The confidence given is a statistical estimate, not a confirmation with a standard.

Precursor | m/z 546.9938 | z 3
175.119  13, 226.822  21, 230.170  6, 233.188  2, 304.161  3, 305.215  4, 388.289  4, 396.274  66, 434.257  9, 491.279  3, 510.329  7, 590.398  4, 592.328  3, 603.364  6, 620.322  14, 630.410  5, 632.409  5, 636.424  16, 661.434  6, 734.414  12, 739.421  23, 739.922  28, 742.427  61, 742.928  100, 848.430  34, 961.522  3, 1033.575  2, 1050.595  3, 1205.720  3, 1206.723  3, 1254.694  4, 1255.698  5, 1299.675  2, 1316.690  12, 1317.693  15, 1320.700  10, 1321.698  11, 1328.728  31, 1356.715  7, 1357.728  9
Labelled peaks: 175.12 -> y1, 305.22 -> cleaved tag, 396.27 -> y4(2+), 434.26 -> b1, 491.28 -> b2, 510.33 -> y6(2+), 590.40 -> y2-NH3, 592.33 -> a3, 603.36 -> y8(2+), 620.32 -> b3, 661.43 -> y3-NH3, 848.43 -> b5, 961.52 -> b6, 1205.72 -> y8, 1206.72 -> y8+i
Putative peptide: (+304.21)-EGEIDIAK(+304.21)R [99%]
Mods: a TMTpro tag on the N-terminus and a TMTpro tag on K8
Chemical formula: C59[13C]14H125N15[15N]4O22
Calculated mass: 1637.9598 Da
Mass error: -0.1 ppm
Share of listed intensity explained: 31%
Cleavages seen: 6 of 8
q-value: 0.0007
Order not fixed by the main ion series: I4-D5, A7-K8

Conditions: Protein digestion was performed with trypsin. These spectra were measured on Orbitrap Fusion Lumos.